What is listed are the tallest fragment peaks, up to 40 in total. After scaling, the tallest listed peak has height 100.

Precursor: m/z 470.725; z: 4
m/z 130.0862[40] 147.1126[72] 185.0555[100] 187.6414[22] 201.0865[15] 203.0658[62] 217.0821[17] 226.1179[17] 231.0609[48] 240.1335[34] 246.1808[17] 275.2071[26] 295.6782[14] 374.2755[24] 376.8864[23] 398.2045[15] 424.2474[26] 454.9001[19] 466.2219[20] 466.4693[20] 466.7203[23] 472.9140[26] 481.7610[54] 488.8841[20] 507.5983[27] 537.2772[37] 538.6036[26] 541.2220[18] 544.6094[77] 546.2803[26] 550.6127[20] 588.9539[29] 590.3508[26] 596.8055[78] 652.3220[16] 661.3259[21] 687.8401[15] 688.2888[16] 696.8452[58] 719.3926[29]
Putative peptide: DDEKAETEDKESEVKK (99%)
Modified residues: none | Chemical formula: C76H126N20O35 | Theoretical neutral mass: 1878.8694 Da | Share of listed intensity explained: 71% | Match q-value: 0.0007 | Neutral mass: 1878.871 Da
Fragment annotation:
m/z 130.0862[40](y1-NH3) 147.1126[72](y1) 185.0555[100](none) 187.6414[22](y3++) 201.0865[15](internal AE) 203.0658[62](a2) 217.0821[17](internal ES) 226.1179[17](none) 231.0609[48](b2) 240.1335[34](none) 246.1808[17](none) 275.2071[26](y2) 295.6782[14](y5++) 374.2755[24](y3) 376.8864[23](none) 398.2045[15](y10+++) 424.2474[26](y7++) 454.9001[19](none) 466.2219[20](precursor-H2O++++) 466.4693[20](precursor-NH3++++) 466.7203[23](precursor-NH3++++ isotope) 472.9140[26](none) 481.7610[54](y8++) 488.8841[20](none) 507.5983[27](y13+++) 537.2772[37](y9-H2O++) 538.6036[26](none) 541.2220[18](b5-H2O) 544.6094[77](none) 546.2803[26](y9++) 550.6127[20](y14+++) 588.9539[29](y15+++) 590.3508[26](y5) 596.8055[78](y10++) 652.3220[16](y11-H2O++) 661.3259[21](y11++) 687.8401[15](y12-H2O++) 688.2888[16](none) 696.8452[58](y12++) 719.3926[29](y6)

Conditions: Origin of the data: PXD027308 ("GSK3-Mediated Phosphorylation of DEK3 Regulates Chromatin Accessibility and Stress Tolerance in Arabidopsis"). The sample under study is from Arabidopsis thaliana. Conditions of this sample: material: seedling nuclei; time: 10 days old; genotype: DEK3-GFP wild type; treatment: GFP immunoprecipitation; extract: anti-GFP pull-down of cross-linked nuclear extract. Digested with trypsin. Instrument used: Q Exactive. Fragmentation used: HCD.